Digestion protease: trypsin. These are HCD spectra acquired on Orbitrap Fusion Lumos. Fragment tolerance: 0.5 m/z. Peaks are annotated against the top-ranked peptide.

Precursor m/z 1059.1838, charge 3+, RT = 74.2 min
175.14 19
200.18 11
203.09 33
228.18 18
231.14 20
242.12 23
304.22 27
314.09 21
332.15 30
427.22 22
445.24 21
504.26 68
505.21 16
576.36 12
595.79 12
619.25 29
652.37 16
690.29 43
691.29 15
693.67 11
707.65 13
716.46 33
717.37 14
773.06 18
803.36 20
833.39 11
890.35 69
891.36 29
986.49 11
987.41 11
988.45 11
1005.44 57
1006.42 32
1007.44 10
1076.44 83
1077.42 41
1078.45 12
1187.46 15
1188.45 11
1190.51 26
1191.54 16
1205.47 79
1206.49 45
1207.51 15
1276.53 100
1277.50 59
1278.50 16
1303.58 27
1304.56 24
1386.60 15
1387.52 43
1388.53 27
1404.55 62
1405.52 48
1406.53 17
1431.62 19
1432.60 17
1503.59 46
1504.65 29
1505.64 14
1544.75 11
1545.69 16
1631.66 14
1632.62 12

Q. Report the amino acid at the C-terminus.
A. R, that is, arginine.

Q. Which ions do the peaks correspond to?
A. 175.14 y1 +R, 304.22 y2 +E, 504.26 y4 +AE, 619.25 y5 +D, 690.29 y6 +A, 803.36 y7 +L, 890.35 y8 +S, 1005.44 y9 +D, 1076.44 y10 +A, 1205.47 y11 +E, 1276.53 y12 +A, 1404.55 y13 +Q, 1503.59 y14 +V, 1631.66 y15 +Q, 231.14 b2 +MV, 332.15 b3 +T, 445.24 b4 +L, 576.36 b5 +M, 833.39 b7 +QE, 1190.51 b10 +KND, 595.79 b10^2, 1303.58 b11 +L, 652.37 b11^2, 1431.62 b12 +Q, 716.46 b12^2, 1544.75 b13 +L, 773.06 b13^2, 986.49 b17^2, 1386.60 y13-18, 1387.52 y13-17, 314.09 b3-18, 427.22 b4-18, 203.09 a2, 1187.46 y11-18 or b21^2, 505.21 y4+i, 691.29 y6+i, 891.36 y8+i, 1006.42 y9+i, 1077.42 y10+i, 1191.54 b10+i, 1206.49 y11+i, 1277.50 y12+i, 1304.56 b11+i, 1388.53 y13-17+i, 1405.52 y13+i, 1432.60 b12+i, 1504.65 y14+i, 1632.62 y15+i

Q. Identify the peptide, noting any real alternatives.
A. MVTLMQEKNDLQLQVQAEADSLADAEER
Estimated confidence: firm, 99%

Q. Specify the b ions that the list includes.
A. b2, b3, b4, b5, b7, b10, b11, b12, b13 and b17.

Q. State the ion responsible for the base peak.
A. m/z 1276.53 is identified as y12, representing the last 12 residues (AEADSLADAEER), charge 1+.

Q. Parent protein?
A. Myosin-1 (MYH1, P12882), residues 881 to 908.

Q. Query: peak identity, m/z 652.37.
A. m/z: 652.37 | Ion: b11^2 | Description: the first 11 residues (MVTLMQEKNDL), charge 2+